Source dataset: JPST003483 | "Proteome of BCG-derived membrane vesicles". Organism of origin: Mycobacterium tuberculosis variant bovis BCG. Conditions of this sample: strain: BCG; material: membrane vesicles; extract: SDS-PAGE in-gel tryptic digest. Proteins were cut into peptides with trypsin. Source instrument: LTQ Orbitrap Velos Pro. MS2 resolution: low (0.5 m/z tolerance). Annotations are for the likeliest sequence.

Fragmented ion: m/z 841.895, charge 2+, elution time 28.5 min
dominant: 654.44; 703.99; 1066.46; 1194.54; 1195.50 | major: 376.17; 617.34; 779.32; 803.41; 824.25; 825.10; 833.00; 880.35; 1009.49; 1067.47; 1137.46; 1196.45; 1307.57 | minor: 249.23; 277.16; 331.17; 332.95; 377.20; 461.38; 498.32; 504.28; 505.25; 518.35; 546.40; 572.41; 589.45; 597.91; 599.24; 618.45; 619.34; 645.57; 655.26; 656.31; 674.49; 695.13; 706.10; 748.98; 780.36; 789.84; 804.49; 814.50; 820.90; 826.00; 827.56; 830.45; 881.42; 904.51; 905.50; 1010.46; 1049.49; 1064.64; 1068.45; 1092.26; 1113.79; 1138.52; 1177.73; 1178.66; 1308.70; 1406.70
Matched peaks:
- 505.25: y5+
- 619.34: y6+ +N
- 779.32: y7+ +C[+57.0215]
- 880.35: y8+ +T
- 1009.49: y9+ +E
- 1066.46: y10+ +G
- 1137.46: y11+ +A
- 1194.54: y12+ +G
- 597.91: y12++
- 1307.57: y13+ +L
- 654.44: y13++
- 1406.70: y14+ +V
- 703.99: y14++
- 277.16: b2+ +YL
- 376.17: b3+ +V
- 546.40: b5+ +LG
- 617.34: b6+ +A
- 674.49: b7+ +G
- 803.41: b8+ +E
- 904.51: b9+ +T
- 1064.64: b10+ +C[+57.0215]
- 1049.49: y10-NH3+
- 599.24: b6-H2O+
- 249.23: a2+
- 461.38: a4+
- 518.35: a5+
- 589.45: a6+
- 833.00: precursor-H2O++
- 377.20: b3+ isotope
- 618.45: b6+ isotope
- 780.36: y7+ isotope
- 804.49: b8+ isotope
- 881.42: y8+ isotope
- 905.50: b9+ isotope
- 1010.46: y9+ isotope
- 1067.47: y10+ isotope
- 1138.52: y11+ isotope
- 1195.50: y12+ isotope
- 1308.70: y13+ isotope
Proposed sequence: YLVLGAGETC[+57.0215]NGDSAR
Match confidence: 0.99
Runners-up: -
Mods: carbamidomethylation on C10 | Chemical formula: C69H111N21O26S | Theoretical neutral mass: 1681.7730 Da | Backbone bonds with an ion: 10 of 15 | Order not shown by the fragments: Y1-L2, G12-R16